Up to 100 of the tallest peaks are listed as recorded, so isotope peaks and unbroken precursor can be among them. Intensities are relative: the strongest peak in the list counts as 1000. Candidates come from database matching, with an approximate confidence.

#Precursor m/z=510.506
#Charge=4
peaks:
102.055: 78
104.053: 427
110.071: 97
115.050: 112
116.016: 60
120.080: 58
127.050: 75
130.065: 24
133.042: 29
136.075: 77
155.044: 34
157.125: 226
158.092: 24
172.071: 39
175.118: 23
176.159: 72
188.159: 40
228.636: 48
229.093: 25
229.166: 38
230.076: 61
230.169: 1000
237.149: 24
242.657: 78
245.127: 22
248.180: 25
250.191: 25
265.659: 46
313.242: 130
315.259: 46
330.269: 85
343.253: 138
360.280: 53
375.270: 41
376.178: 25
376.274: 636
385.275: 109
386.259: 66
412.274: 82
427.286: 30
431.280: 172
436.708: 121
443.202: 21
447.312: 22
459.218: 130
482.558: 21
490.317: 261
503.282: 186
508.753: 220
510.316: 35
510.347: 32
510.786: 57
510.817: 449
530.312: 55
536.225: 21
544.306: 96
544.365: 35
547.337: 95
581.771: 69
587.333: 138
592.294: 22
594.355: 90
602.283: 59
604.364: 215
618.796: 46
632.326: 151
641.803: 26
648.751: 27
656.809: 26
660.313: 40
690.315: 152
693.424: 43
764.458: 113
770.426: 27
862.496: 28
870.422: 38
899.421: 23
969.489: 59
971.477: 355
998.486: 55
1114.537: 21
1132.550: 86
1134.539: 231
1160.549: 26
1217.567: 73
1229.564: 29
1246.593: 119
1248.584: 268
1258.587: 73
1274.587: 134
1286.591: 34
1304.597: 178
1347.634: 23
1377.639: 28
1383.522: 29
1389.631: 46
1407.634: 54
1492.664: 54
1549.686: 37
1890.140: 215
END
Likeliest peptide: [TMT6plex]-LC[Carbamidomethyl]EPFVYSGMGGNK[TMT6plex] with a sodium ion in place of a proton (+21.982 Da); the site is not settled
Confidence: 90%
Protein: BPTI/Kunitz inhibitor domain-containing protein (NEMVEDRAFT_v1g49454, A7SCV2)
Protein positions: 26-39
Species: Nematostella vectensis
Measured neutral mass: 2037.995 Da
Fragment assignments: y1 +K[TMT6plex] at 376.274, y2 +N at 490.317, y3 +G at 547.337, y4 +G at 604.364, b1 +[TMT6plex]-L at 343.253, b2 +C[Carbamidomethyl] at 503.282, b7 at 1160.549, b9 +SG at 1304.597, b11 +MG at 1492.664, b12 +G at 1549.686, y2-17(2+) at 237.149, y3-17 at 530.312, y3-17(2+) at 265.659, y4-17 at 587.333, b8-18 at 1229.564, b9-18 at 1286.591, a1 at 315.259, int. GGN at 229.093, imm. M at 104.053, imm. F at 120.080, imm. C(cam) at 133.042, imm. Y at 136.075, tag ion at 230.169

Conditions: Species sampled: Nematostella vectensis. Recorded for this sample: material: decellularized mesoglea (extracellular matrix). Proteins were proteolysed with trypsin. Instrument: Q Exactive.